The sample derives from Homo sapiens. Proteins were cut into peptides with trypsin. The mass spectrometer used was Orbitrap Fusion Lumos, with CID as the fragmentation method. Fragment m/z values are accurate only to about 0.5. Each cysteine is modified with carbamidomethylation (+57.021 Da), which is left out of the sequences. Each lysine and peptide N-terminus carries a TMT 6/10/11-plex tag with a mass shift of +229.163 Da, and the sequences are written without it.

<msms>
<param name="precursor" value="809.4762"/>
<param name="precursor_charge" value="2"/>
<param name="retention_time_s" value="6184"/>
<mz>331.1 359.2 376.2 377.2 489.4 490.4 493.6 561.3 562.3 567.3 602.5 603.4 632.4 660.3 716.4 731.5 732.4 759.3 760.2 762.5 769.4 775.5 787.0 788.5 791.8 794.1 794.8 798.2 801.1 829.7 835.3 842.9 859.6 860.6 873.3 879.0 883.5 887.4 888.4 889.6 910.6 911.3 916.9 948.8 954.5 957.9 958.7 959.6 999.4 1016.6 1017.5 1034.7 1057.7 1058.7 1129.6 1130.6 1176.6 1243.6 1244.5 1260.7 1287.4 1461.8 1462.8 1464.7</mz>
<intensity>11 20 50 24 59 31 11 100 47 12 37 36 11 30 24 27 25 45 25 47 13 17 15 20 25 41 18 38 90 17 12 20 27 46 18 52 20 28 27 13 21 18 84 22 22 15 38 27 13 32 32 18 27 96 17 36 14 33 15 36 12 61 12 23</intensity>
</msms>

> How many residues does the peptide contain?
Its length is 10 residues.

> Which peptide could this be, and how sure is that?
ESDVVQELLK - secure

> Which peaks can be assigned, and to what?
- 376.2: y(1)
- 489.4: y(2)
- 602.5: y(3)
- 731.5: y(4)
- 859.6: y(5)
- 958.7: y(6)
- 1057.7: y(7)
- 359.2: b(1)
- 561.3: b(3)
- 660.3: b(4)
- 759.3: b(5)
- 887.4: b(6)
- 1016.6: b(7)
- 1129.6: b(8)
- 999.4: b(7)-NH3
- 632.4: a(4)
- 562.3: b(3) isotope
- 760.2: b(5) isotope
- 959.6: y(6) isotope

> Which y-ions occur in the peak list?
y1, y2, y3, y4, y5, y6 and y7.